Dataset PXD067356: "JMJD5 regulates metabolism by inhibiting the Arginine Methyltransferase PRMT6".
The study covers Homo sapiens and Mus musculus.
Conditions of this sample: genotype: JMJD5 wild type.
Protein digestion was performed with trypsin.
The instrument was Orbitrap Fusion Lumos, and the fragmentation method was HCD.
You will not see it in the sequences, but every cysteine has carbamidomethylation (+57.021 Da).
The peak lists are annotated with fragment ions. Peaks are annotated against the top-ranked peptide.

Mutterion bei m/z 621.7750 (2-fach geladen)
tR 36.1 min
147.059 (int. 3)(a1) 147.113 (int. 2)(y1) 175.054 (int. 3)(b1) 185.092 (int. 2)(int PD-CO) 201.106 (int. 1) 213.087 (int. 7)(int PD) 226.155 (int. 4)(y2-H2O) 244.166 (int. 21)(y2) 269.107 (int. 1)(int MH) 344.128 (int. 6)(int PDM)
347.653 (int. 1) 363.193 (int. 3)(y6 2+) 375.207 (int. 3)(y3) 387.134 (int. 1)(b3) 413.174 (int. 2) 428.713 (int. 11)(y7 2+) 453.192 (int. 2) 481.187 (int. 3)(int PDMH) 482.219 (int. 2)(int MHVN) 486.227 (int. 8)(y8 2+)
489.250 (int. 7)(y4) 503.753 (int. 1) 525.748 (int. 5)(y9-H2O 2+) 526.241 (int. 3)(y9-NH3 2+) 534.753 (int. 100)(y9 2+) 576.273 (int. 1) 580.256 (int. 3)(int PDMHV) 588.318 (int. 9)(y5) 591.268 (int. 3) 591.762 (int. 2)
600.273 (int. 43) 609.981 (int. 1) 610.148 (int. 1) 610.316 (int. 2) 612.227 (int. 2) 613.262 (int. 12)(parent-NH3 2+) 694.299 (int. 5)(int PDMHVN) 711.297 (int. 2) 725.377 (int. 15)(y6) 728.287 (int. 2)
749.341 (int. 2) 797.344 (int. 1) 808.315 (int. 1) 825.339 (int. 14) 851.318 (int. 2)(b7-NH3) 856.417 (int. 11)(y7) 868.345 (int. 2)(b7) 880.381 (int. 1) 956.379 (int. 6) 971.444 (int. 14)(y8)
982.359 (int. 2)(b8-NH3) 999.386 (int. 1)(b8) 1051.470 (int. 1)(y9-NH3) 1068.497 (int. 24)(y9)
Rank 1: [+43.0058]-MPDMHVNMPK
Assignment confidence: fairly confident
Other contenders: none
Molecular formula: C51H83N15O15S3 | Calculated monoisotopic mass: 1241.5355 Da | Precursor error: -0.1 ppm | Intensity explained: 76% | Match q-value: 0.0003 | Protein match: Neuroblast differentiation-associated protein AHNAK (AHNAK, Q09666) | Organism: Homo sapiens | Stretches of unproven order: none